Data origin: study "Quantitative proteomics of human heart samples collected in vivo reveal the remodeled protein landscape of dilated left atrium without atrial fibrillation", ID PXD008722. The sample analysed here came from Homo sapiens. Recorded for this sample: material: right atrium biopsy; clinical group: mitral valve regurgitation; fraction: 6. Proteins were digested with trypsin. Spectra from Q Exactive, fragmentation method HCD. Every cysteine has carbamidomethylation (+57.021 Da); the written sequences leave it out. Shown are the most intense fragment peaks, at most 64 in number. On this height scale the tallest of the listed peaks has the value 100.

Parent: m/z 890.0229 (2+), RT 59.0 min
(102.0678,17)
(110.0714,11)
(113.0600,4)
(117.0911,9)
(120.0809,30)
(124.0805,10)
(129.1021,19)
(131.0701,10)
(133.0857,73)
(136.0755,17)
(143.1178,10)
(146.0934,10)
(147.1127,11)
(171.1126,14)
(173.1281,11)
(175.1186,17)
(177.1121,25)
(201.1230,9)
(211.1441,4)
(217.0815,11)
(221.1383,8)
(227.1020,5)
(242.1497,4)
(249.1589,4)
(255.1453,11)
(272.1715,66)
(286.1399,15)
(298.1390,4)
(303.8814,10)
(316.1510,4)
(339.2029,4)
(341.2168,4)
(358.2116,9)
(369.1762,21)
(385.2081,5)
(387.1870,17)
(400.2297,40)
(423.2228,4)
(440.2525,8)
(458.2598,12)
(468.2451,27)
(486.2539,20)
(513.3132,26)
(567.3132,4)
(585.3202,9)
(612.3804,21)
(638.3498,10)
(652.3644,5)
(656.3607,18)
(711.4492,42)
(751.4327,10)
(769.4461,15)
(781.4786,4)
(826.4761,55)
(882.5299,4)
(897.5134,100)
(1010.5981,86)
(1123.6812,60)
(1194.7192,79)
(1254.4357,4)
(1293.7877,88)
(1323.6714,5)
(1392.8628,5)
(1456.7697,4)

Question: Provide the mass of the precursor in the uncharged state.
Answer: The value is 1778.031 Da, the product of (m/z − 1.00728) and 2.

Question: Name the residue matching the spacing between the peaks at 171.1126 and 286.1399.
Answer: The separation is 115.0273, consistent with aspartate (D) at residue mass 115.0269.

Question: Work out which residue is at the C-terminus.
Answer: Residue: arginine (R).

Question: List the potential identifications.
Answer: GLDTVVALLADVVLQPR - firm, 99%

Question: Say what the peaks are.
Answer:
  143.12 a2
  171.11 b2
  173.13 internal TV-CO
  175.12 y1
  201.12 internal TV
  217.08 internal DT
  242.15 internal LQ
  255.15 y2-NH3
  272.17 y2
  286.14 b3
  298.14 internal DTV-H2O
  316.15 internal DTV
  339.20 internal LQP
  341.22 internal VLQ
  369.18 b4-H2O
  385.21 internal ADVV
  387.19 b4
  400.23 y3
  440.25 y8-H2O^2+
  458.26 a5
  468.25 b5-H2O
  486.25 b5
  513.31 y4
  567.31 b6-H2O
  585.32 b6
  612.38 y5
  638.35 b7-H2O
  656.36 b7
  711.45 y6
  751.43 b8-H2O
  769.45 b8
  826.48 y7
  882.53 b9
  897.51 y8
  1010.60 y9
  1123.68 y10
  1194.72 y11
  1293.79 y12
  1392.86 y13

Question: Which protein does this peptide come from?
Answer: Mitochondrial-processing peptidase subunit alpha (PMPCA, Q10713), residues 159 to 175.

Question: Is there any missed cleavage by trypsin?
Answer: There are none.